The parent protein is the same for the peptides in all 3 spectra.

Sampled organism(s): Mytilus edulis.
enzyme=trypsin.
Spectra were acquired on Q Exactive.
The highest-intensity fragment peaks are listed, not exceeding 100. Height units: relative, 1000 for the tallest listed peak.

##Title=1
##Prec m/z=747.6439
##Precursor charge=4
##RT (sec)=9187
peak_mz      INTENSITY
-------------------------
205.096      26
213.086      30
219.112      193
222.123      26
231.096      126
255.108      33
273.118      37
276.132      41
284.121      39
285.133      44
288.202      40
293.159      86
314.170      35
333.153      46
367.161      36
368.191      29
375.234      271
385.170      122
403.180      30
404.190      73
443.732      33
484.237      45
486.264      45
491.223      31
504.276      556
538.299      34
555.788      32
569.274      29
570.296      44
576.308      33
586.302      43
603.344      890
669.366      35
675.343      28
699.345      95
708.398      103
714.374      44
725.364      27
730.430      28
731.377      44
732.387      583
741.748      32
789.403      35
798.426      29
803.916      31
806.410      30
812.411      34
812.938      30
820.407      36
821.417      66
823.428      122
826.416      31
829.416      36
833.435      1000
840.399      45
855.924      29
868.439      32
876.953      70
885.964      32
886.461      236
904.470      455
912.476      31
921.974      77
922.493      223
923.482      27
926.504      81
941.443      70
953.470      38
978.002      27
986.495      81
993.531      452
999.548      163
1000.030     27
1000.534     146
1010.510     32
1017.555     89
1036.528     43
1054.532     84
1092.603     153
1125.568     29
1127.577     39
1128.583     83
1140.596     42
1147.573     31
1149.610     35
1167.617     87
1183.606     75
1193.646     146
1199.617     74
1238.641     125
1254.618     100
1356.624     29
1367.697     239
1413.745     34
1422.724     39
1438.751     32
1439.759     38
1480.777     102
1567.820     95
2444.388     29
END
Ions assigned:
288.202  y2 +LR
375.234  y3 +S
504.276  y4 +E
603.344  y5 +V
732.387  y6 +E
833.435  y7 +T
904.470  y8 +A
1017.555  y9 +L
219.112  b2 +AF
276.132  b3 +G
404.190  b4 +Q
491.223  b5 +S
829.416  b15^2
885.964  b16^2 +L
1128.583  b21^2
486.264  y4-H2O
714.374  y6-H2O
886.461  y8-H2O
443.732  y8-H2O^2
999.548  y9-H2O
1000.534  y9-NH3
1199.617  y11-H2O
1413.745  y13-H2O
1127.577  y20-NH3^2
1183.606  y21-H2O^2
586.302  b6-H2O
820.407  b15-H2O^2
876.953  b16-H2O^2
912.476  b17-H2O^2
205.096  FG internal
213.086  TE-H2O internal
231.096  TE internal
255.108  GQS-H2O internal
273.118  GQS internal
285.133  HF internal
314.170  LAE internal
333.153  FGQ internal
Proposed peptide: AFGQSILDNQVVHFTLAELATEVESLR
Est. probability: 0.99
Not ruled out: n/a
Another precursor seems to contribute: DSVTVAVDAVIYSR, charge 2, m/z 747.89; its peaks: b4 403.180, y4 538.299, y6 708.398, y7 823.428, y8 922.493, y9 993.531, y10 1092.603, y11 1193.646

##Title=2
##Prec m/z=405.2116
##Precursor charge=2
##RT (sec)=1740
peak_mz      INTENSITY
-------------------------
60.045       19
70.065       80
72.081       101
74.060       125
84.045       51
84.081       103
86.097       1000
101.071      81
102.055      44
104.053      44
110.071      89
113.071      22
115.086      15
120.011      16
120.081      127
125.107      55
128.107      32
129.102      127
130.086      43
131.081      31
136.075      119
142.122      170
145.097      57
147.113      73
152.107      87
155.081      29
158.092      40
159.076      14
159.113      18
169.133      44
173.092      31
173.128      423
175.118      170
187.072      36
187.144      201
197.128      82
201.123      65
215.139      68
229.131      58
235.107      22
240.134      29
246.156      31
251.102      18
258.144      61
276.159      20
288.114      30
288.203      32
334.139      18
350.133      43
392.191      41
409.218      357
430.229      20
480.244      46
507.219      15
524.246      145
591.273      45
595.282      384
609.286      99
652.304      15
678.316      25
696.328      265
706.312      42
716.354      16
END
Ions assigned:
175.118  y1 +R
246.156  y2 +A
409.218  y3 +Y
524.246  y4 +D
595.282  y5 +A
696.328  y6 +T
215.139  b2 +LT
158.092  y1-NH3
229.131  y2-NH3
392.191  y3-NH3
507.219  y4-NH3
678.316  y6-H2O
197.128  b2-H2O
187.144  a2
145.097  TA-CO internal
155.081  TA-H2O internal
159.076  AD-CO internal
173.092  TA internal
187.072  AD internal
235.107  YA internal
350.133  ADY internal
74.060  immonium T
86.097  immonium L/I
136.075  immonium Y
Proposed peptide: LTADYAR
Est. probability: 0.99
Not ruled out: n/a

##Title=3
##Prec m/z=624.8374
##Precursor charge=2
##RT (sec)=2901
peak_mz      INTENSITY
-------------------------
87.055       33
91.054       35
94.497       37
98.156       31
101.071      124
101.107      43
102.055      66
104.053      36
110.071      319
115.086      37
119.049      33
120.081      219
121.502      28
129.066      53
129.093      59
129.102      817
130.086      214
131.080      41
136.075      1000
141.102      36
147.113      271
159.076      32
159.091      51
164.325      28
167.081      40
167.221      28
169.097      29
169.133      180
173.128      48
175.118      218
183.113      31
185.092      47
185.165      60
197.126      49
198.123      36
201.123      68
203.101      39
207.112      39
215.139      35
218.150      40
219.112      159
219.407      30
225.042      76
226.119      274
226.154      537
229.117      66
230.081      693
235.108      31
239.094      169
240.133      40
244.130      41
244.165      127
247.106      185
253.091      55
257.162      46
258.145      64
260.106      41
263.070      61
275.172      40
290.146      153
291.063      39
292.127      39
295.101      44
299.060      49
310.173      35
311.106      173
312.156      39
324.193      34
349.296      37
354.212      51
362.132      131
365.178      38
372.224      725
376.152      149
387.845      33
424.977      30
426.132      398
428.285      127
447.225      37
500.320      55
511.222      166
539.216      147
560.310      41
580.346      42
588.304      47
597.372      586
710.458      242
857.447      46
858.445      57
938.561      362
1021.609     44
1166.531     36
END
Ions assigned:
147.113  y1 +K
275.172  y2 +Q
372.224  y3 +P
500.320  y4 +K
597.372  y5 +P
710.458  y6 +L
938.561  y8 +DI
311.106  b2 +YM[+15.9949]
426.132  b3 +D
539.216  b4 +I
129.102  y1-H2O
130.086  y1-NH3
257.162  y2-H2O
258.145  y2-NH3
354.212  y3-H2O
580.346  y5-NH3
1021.609  y9-CH4SO
247.106  b2-CH4SO
362.132  b3-CH4SO
588.304  b5-CH4SO
511.222  a4
376.152  M[+15.9949]DI internal
101.071  immonium Q
101.107  immonium K
104.053  immonium M
136.075  immonium Y
Proposed peptide: YM[+15.9949]DILPKPQK
Est. probability: 0.99
Not ruled out: n/a

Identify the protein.
AtuD (MEDL_7309, A0A8S3Q7W6).

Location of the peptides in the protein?
LTADYAR (296-302), AFGQSILDNQVVHFTLAELATEVESLR (306-332), YMDILPKPQK (412-421).

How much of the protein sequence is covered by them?
Residues covered: 44; residues in the protein: 423; coverage: 10%.